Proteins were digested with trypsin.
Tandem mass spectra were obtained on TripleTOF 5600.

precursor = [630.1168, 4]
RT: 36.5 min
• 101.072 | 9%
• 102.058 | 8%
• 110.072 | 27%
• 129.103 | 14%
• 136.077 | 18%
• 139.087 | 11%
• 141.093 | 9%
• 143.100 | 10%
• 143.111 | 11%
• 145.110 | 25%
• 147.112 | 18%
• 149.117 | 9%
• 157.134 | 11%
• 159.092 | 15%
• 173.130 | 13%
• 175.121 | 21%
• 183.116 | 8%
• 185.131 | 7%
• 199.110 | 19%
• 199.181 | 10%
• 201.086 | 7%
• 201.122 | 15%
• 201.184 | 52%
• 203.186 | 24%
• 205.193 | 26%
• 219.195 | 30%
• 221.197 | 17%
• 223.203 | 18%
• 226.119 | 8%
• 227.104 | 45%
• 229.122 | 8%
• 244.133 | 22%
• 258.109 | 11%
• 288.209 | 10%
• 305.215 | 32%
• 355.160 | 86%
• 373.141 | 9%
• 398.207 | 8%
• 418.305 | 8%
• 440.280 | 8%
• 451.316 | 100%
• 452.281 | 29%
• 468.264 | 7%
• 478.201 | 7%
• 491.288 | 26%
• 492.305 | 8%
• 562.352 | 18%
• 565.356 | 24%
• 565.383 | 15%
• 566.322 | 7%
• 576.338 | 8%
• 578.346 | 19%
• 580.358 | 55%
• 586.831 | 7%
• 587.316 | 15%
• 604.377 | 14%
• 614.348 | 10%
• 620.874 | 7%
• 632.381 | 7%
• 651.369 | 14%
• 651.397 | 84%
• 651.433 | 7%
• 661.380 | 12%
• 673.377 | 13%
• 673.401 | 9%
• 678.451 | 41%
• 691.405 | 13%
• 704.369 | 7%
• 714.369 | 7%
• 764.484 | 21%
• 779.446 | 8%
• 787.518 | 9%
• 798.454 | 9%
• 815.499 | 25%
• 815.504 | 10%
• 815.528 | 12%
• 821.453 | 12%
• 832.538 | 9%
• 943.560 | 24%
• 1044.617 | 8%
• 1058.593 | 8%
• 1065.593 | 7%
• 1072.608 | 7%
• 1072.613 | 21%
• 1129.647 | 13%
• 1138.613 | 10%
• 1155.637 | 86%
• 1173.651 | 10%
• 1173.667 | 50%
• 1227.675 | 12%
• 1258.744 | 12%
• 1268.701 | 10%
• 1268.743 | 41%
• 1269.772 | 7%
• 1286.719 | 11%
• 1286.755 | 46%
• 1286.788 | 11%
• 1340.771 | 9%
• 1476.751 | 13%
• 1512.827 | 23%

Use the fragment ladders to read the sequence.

With m/z 630.1168 and charge 4+, the precursor has a neutral mass of 2516.438 Da.

Beginning at water plus a proton (19.018), read the y ions from the C-terminus:
y1 451.316: +432.298 = K(+304.21)
y2 580.358: +129.042 = E
y3 651.397: +71.039 = A
y4 764.484: +113.087 = L/I
How far from the last y ion to MH+? 1752.96 = a gap that this step does not resolve

The b series goes from the N-terminus, and its starting value is a proton (1.007):
b1 452.281: +451.274 = F with the terminal +304.21
b2 565.356: +113.075 = L/I
b3 678.451: +113.095 = L/I
b4 815.504: +137.053 = H
b5 943.560: +128.056 = Q
b6 1072.608: +129.048 = E
b7 1173.651: +101.043 = T
b8 1286.755: +113.104 = L/I

Joining the ladders at b 1286.755 and y 764.484: 467.21 = a gap that this step does not resolve

Result: [iTRAQ8plex]-FLLHQETL<467.21>LAEK[iTRAQ8plex], incomplete where a mass is shown. Read L as L or I.

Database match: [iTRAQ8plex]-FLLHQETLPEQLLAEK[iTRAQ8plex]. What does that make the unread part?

PEQL weighs 467.238, for the gap of 467.21.
Calculated mass 2516.446 Da; observed 2516.438 Da.

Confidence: 99%
Fragment annotation:
| m/z | ion |
|---|---|
| 451.32 | y1 |
| 580.36 | y2 |
| 651.40 | y3 |
| 764.48 | y4 |
| 452.28 | b1 |
| 565.36 | b2 |
| 678.45 | b3 |
| 815.50 | b4 |
| 943.56 | b5 |
| 1072.61 | b6 |
| 1173.65 | b7 |
| 1286.76 | b8 |
| 1512.83 | b10 |
| 562.35 | y2-H2O |
| 779.45 | y11-NH3++ |
| 1155.64 | b7-H2O |
| 1268.74 | b8-H2O |
| 1258.74 | a8 |
| 355.16 | internal PEQ |
| 101.07 | Q immonium |
| 110.07 | H immonium |